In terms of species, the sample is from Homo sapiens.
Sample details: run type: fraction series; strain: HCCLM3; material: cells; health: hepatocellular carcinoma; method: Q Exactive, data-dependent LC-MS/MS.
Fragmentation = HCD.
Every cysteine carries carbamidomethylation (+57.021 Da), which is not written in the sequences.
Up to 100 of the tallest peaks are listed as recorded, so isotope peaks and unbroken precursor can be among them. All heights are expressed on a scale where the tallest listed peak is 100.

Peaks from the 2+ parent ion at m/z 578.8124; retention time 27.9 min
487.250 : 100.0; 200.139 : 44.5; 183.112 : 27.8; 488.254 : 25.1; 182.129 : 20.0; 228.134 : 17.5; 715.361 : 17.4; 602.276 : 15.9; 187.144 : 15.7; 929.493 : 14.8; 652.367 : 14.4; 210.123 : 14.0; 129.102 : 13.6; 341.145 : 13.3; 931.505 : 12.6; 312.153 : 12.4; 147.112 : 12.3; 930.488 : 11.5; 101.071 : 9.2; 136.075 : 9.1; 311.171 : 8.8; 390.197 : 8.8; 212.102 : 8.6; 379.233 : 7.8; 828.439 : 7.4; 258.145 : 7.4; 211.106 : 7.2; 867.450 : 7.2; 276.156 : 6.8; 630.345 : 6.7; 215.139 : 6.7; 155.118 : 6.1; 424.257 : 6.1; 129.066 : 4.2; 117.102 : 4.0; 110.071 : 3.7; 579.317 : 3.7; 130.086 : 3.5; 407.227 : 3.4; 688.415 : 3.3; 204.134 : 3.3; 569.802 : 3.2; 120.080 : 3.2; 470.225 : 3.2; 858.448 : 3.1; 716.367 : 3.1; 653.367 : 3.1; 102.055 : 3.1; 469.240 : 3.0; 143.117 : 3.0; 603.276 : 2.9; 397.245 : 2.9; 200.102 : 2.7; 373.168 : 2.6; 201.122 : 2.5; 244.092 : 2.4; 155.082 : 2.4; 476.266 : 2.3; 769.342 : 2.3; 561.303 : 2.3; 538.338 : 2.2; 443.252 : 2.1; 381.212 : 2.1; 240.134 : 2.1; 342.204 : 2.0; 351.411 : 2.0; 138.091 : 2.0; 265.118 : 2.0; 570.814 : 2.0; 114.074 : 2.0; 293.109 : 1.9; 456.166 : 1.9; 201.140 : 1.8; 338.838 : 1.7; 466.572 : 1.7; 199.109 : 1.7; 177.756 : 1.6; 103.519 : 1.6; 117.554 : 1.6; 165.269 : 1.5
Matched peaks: y1 +K (147.11), y2 +E (276.16), y3 +N (390.20), y4 +P (487.25), y5 +D (602.28), y6 +L (715.36), y7 +L (828.44), y8 +T (929.49), b2 +QV (228.13), y1-H2O (129.10), y1-NH3 (130.09), y2-H2O (258.15), y3-NH3 (373.17), y4-H2O (469.24), y4-NH3 (470.23), b2-H2O (210.12), b2-NH3 (211.11), b3-H2O (311.17), b3-NH3 (312.15), b4-H2O (424.26), b6-H2O (652.37), a1 (101.07), a2 (200.14), p-H2O(2+) (569.80), internal-VT-H2O (183.11), internal-TL-CO (187.14), internal-VT (201.12), internal-PN (212.10), internal-TL (215.14), internal-NE (244.09), internal-PNE (341.15), internal-LLD (342.20), internal-TLLD (443.25), imm. E (102.06), a2 isotope (201.14), y4 isotope (488.25), y5 isotope (603.28), b6-H2O isotope (653.37), y6 isotope (716.37), y8 isotope (930.49)
Interpretation: QVTLLDPNEK (99%)
Precursor mass error: -2.9 ppm
Cleavages seen: 8 of 9
Source protein: NADH-cytochrome b5 reductase 1 (CYB5R1, Q9UHQ9)
Residues: 37-46
Observed mass: 1155.610 Da
Stretches of unproven order: Q1-V2